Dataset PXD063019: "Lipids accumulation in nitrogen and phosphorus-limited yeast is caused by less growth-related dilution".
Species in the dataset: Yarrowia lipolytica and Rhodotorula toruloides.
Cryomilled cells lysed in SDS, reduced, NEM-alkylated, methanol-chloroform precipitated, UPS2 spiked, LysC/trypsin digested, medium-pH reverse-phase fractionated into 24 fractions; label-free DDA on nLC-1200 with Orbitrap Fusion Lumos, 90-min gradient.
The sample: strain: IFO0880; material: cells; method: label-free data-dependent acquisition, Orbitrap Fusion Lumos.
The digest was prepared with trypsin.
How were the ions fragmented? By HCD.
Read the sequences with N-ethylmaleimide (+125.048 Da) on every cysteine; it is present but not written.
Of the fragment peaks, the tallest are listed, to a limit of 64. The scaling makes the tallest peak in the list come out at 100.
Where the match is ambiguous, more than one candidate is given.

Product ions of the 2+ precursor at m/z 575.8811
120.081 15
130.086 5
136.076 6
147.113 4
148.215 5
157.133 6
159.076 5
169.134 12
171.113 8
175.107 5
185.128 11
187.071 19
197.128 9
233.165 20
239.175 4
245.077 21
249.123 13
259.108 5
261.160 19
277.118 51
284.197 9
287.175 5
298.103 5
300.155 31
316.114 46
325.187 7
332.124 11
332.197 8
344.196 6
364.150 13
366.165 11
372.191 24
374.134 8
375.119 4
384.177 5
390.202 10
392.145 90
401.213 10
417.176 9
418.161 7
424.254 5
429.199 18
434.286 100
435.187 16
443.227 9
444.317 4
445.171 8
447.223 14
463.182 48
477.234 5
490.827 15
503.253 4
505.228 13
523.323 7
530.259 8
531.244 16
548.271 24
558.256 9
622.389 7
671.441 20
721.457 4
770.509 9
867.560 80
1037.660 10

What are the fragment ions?
y1-NH3 (130.086) | y1 (147.113) | b2 (171.113) | b3 (284.197) | PVQ internal (325.187) | PVQV internal (424.254) | y8²⁺ (434.286) | y4 (444.317) | y9²⁺ (490.827) | PVQVV internal (523.323) | PVQVVV internal (622.389) | y6 (671.441) | y7 (770.509) | y8 (867.560) | y10 (1037.660)

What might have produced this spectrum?
  LGLPVQVVVVK | 0.99

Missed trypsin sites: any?
No missed cleavages.

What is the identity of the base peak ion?
You are looking at y8²⁺ at m/z 434.286, which corresponds to the last 8 residues (PVQVVVVK), charge 2+.

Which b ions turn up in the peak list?
b2 and b3.